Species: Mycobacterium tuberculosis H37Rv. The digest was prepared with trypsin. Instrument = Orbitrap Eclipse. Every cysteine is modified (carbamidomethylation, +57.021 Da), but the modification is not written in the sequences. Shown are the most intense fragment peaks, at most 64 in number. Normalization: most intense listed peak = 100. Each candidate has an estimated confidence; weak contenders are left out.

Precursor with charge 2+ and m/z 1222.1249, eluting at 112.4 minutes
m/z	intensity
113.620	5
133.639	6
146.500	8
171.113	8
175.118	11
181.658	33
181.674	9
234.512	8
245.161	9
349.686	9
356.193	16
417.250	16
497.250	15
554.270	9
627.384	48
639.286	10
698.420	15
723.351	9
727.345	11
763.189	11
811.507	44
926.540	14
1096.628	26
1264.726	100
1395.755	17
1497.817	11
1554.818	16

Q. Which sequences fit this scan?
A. LGGQWGGAYGTMPAGLDLAPILER (almost certain, 99%)

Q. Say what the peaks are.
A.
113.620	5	?
133.639	6	?
146.500	8	?
171.113	8	b2
175.118	11	y1
181.658	33	?
181.674	9	?
234.512	8	?
245.161	9	?
349.686	9	?
356.193	16	b4
417.250	16	y3
497.250	15	?
554.270	9	?
627.384	48	y5
639.286	10	b7-17
698.420	15	y6
723.351	9	?
727.345	11	b8
763.189	11	?
811.507	44	y7
926.540	14	y8
1096.628	26	y10
1264.726	100	y12
1395.755	17	y13
1497.817	11	?
1554.818	16	?